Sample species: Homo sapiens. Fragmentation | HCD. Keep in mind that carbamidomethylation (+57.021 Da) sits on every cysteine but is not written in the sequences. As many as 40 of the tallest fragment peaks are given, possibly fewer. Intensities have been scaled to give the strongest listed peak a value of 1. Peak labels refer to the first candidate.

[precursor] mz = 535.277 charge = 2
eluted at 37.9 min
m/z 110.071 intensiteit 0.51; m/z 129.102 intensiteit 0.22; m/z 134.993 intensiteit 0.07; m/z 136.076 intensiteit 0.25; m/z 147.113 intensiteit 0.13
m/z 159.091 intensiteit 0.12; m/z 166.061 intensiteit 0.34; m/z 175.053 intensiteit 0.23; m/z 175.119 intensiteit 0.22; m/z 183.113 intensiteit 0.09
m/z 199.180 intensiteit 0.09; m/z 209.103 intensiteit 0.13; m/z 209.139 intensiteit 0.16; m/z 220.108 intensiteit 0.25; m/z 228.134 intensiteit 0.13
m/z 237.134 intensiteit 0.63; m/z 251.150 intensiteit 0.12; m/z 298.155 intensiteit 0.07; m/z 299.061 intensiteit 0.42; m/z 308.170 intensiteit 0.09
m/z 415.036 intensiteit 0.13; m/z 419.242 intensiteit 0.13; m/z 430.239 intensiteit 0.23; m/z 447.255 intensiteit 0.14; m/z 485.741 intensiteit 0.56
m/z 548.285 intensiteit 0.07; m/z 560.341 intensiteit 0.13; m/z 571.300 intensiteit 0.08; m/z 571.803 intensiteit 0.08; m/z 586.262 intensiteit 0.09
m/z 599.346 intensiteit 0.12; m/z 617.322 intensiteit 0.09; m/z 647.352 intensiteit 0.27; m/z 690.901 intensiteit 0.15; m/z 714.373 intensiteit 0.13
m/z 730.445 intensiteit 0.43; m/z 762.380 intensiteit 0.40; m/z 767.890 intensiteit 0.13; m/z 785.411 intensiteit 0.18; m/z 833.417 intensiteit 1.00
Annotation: 175.119 [y1 +R] | 419.242 [y3 +LM] | 548.285 [y4 +E] | 647.352 [y5 +V] | 762.380 [y6 +D] | 833.417 [y7 +A] | 485.741 [y8^2 +H] | 237.134 [b2 +VH] | 308.170 [b3 +A] | 209.139 [a2] | 209.103 [int HA] | 110.071 [immonium H]
Possible peptides:
1) VHADVELMR (0.99)
Calculated mass: 1068.5386 Da
Intensity explained: 47%
Cleavages seen: 7 of 8
Source protein: GDP-mannose 4,6 dehydratase (GMDS, O60547)
Species: Homo sapiens